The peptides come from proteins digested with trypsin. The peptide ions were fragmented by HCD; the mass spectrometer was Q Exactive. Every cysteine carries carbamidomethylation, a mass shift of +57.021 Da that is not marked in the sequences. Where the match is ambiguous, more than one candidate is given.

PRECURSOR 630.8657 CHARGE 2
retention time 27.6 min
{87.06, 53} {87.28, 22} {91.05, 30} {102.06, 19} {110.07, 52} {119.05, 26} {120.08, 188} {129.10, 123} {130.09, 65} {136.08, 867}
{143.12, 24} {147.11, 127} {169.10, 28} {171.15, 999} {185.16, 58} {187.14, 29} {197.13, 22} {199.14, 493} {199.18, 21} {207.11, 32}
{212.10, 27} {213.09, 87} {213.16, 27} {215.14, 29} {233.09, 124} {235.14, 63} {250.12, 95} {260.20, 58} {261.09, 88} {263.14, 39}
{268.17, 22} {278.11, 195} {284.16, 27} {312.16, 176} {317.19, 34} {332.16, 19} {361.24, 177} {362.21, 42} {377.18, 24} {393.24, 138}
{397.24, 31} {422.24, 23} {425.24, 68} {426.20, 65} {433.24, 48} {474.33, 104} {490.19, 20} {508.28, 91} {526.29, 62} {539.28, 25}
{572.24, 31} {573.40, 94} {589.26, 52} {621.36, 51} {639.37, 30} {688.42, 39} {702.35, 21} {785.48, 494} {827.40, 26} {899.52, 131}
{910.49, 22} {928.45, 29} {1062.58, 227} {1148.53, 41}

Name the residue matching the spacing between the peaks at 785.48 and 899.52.
For a gap of 114.04, the match is asparagine (N), with residue mass 114.04.

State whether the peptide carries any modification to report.
Modifications to report: none.

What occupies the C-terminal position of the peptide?
It is lysine (K).

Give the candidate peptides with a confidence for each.
VVYNPEVISLK (0.99)

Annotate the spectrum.
- 87.06: imm N
- 102.06: imm E
- 129.10: y1-H2O
- 130.09: y1-NH3
- 136.08: imm Y
- 147.11: y1
- 171.15: a2
- 185.16: internal VI-CO
- 199.14: b2
- 212.10: internal NP
- 213.16: internal VI
- 235.14: internal VY-CO
- 250.12: internal YN-CO
- 260.20: y2
- 263.14: internal VY
- 278.11: internal YN
- 362.21: b3
- 377.18: internal VYN
- 393.24: y7++
- 526.29: internal PEVIS
- 639.37: internal PEVISL
- 688.42: y6
- 702.35: b6
- 785.48: y7
- 899.52: y8
- 1062.58: y9

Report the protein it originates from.
Peptide methionine sulfoxide reductase MsrA (msrA, L7VQC3, Thermoclostridium stercorarium), residues 58 to 68.

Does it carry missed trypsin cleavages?
No.

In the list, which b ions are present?
b2, b3 and b6.